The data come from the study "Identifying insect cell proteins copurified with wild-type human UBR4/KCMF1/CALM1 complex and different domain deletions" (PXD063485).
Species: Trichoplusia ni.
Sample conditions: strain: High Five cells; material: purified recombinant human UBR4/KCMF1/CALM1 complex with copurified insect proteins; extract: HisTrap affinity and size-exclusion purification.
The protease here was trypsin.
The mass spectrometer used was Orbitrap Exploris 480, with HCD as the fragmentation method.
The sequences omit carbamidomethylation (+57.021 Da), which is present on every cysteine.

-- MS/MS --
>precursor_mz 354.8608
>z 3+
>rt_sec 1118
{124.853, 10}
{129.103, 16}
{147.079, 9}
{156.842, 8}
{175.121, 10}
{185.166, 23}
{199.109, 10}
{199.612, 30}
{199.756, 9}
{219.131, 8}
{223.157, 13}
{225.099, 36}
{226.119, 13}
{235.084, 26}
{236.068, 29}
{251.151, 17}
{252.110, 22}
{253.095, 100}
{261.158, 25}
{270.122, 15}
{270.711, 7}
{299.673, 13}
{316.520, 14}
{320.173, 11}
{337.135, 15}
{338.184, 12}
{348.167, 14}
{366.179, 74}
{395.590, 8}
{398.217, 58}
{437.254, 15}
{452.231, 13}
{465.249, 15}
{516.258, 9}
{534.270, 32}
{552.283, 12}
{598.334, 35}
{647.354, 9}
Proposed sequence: DHLVSIHNK (0.99)
Modifications: none | Formula: C46H75N15O14 | Theoretical neutral mass: 1061.5618 Da | Mass error: -1.1 ppm | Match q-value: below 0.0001 | From protein: Gastrula zinc finger protein xFG20-1-like isoform X2 (LOC113505463, A0A7E5WUL1) | Residues: 279-287 | Neutral mass: 1061.561 Da | Order not shown by the fragments: N8-K9
Peaks accounted for:
129.10,y1-H2O
199.61,y3++
223.16,internal HL-CO
225.10,a2
235.08,b2-H2O
251.15,internal HL
252.11,internal HN
253.10,b2
261.16,y2
299.67,y5++
316.52,y8+++
338.18,a3
348.17,b3-H2O
366.18,b3
398.22,y3
437.25,a4
452.23,internal SIHN
465.25,b4
534.27,b5-H2O
552.28,b5
598.33,y5
647.35,b6-H2O